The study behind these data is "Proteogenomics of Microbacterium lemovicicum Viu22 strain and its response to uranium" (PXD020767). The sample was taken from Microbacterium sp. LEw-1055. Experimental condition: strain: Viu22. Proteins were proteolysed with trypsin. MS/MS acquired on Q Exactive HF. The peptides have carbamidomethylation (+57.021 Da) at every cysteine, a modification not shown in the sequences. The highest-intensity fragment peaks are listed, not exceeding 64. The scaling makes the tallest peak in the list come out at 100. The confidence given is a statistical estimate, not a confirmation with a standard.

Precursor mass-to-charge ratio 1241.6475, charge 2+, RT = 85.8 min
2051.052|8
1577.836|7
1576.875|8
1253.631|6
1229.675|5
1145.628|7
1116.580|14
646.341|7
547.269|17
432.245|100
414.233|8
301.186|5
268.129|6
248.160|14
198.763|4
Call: TGGIETFEAPIHISNVAVVDPSTK (90%)
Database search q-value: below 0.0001 | Precursor neutral mass: 2481.280 Da | Order not fixed by the main ion series: T1-A9, P10-H12, S14-V18, P21-S22, T23-K24
Identified fragments: 248.16 is y2; 432.25 is y4; 547.27 is y5; 646.34 is y6; 1116.58 is y11; 1229.68 is y12; 1576.88 is y15; 1253.63 is b12; 2051.05 is b20; 414.23 is y4-H2O